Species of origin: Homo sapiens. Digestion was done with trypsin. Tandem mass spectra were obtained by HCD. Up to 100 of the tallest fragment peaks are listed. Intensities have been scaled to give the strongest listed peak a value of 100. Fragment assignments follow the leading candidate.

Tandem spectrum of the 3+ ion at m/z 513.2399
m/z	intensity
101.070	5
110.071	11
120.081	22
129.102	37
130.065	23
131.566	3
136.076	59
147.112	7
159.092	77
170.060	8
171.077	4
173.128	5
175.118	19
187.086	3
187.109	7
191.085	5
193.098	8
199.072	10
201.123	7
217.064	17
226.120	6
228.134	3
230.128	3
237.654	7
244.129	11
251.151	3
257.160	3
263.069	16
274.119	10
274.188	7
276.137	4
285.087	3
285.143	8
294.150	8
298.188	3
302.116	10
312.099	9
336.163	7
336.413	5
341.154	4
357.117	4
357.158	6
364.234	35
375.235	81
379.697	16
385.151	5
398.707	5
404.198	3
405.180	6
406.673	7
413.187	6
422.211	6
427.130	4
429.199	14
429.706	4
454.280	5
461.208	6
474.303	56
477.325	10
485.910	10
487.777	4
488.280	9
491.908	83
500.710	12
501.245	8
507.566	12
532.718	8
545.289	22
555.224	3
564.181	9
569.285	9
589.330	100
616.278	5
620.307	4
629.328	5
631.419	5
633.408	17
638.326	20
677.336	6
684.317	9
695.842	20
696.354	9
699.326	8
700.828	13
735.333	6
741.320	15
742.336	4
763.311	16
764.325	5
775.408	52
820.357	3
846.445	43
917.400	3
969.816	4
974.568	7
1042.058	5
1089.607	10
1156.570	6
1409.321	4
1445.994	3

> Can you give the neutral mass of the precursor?
By the relation M = (m/z − 1.00728) × 3, M is 1536.698 Da.

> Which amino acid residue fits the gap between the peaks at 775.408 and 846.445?
The difference is 71.037, which corresponds to alanine (A), residue mass 71.037.

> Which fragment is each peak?
159.09 is imm(W), 173.13 is internal VT-CO, 175.12 is y1, 199.07 is b2-CH4SO, 201.12 is internal VT, 237.65 is y4++, 244.13 is internal DK, 257.16 is y2-NH3, 263.07 is b2, 274.19 is y2, 375.24 is y3, 379.70 is y6-NH3++, 385.15 is b3-CH4SO, 474.30 is y4, 487.78 is y8++, 491.91 is precursor-CH4SO+++, 501.25 is internal WDKA, 507.57 is precursor-NH3+++, 532.72 is b8++, 545.29 is y9++, 564.18 is b4, 589.33 is y5, 629.33 is y10-H2O++, 638.33 is y10++, 695.84 is y11++, 763.31 is b6, 775.41 is y6, 846.45 is y7

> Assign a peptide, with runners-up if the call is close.
#1 M[Oxidation]DWDKAWDVTVR: 0.99

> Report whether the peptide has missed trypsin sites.
1, namely after K5.

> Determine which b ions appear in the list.
b2, b4, b6 and b8.

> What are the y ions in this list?
y1, y2, y3, y4, y5, y6, y7, y8, y9, y10 and y11.